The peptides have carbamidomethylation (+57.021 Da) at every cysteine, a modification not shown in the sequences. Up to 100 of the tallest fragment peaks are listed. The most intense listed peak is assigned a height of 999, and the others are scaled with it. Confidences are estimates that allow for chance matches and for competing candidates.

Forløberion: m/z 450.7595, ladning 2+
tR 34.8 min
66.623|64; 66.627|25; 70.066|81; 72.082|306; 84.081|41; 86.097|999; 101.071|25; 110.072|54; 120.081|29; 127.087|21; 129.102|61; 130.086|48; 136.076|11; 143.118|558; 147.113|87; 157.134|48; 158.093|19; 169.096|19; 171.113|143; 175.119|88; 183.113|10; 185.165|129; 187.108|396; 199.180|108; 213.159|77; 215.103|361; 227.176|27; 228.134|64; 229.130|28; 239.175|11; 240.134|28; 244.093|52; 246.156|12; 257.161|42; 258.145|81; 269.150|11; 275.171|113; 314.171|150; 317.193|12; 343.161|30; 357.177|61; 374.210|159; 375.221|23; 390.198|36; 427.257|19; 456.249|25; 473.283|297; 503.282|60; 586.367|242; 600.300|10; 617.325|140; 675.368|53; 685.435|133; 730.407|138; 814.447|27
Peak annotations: 72.082 = imm. V | 84.081 = imm. K-NH3 | 86.097 = imm. L/I | 101.071 = imm. Q | 129.102 = y1-H2O | 130.086 = y1-NH3 | 143.118 = a2 | 147.113 = y1 | 171.113 = b2 | 199.180 = int(LL-CO) | 227.176 = int(LL) | 228.134 = int(LN) | 244.093 = int(NE) | 257.161 = y2-H2O | 258.145 = y2-NH3 | 275.171 = y2 | 343.161 = int(NEV) | 357.177 = int(LNE) | 503.282 = y4 | 600.300 = y5-NH3 | 617.325 = y5 | 730.407 = y6
Best candidate: GLLNEVQK (near certain, 99%)
PTMs: none
Formula: C39H69N11O13
Calculated mass: 899.5076 Da
Intensity explained: 54%
From protein: Methyl accepting chemotaxis protein (mcp, Q1D8X3)
Protein's organism: Myxococcus xanthus
Order not fixed by the main ion series: G1-L2, E5-V6
Probable second peptide in the scan: DVVIVGAAR/2 at m/z 450.27, with 175.119 = y1 | 215.103 = b2 | 246.156 = y2 | 314.171 = b3 | 317.193 = y3 | 427.257 = b4 | 473.283 = y5 | 586.367 = y6 | 685.435 = y7

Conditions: The sample was obtained from Myxococcus xanthus DK 1622. Conditions of this sample: strain: DK1622 derivative. The digestion used trypsin. Spectra were acquired on Q Exactive.